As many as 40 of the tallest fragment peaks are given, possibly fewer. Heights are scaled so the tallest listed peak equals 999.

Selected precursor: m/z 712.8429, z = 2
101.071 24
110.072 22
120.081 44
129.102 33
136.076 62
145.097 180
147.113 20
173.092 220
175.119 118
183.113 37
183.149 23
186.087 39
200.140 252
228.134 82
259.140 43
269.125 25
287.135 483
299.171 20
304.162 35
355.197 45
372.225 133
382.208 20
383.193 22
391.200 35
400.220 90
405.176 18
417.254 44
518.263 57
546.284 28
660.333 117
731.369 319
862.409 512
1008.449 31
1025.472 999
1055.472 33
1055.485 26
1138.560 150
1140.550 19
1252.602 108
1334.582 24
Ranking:
  TANIYMANEIER	secure
Modifications: none
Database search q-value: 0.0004
Observed mass: 1423.671 Da
Fragment matches: 136.076 = Imm-Y, 145.097 = a2, 173.092 = b2, 175.119 = y1, 186.087 = internal AN, 200.140 = internal NI-CO, 228.134 = internal NI, 259.140 = a3, 269.125 = b3-H2O, 287.135 = b3, 299.171 = internal ANI, 304.162 = y2, 372.225 = a4, 382.208 = b4-H2O, 383.193 = b4-NH3, 391.200 = internal NIY, 400.220 = b4, 546.284 = y4, 660.333 = y5, 731.369 = y6, 862.409 = y7, 1008.449 = b9, 1025.472 = y8, 1138.560 = y9, 1252.602 = y10

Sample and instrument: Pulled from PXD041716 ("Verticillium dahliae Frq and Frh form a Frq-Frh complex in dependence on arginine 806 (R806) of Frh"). Derived from Verticillium dahliae JR2. Proteins were subjected to digestion with trypsin. Source instrument: Q Exactive HF. Processing: isotope clusters collapsed and converted to charge 1; other peaks left as measured.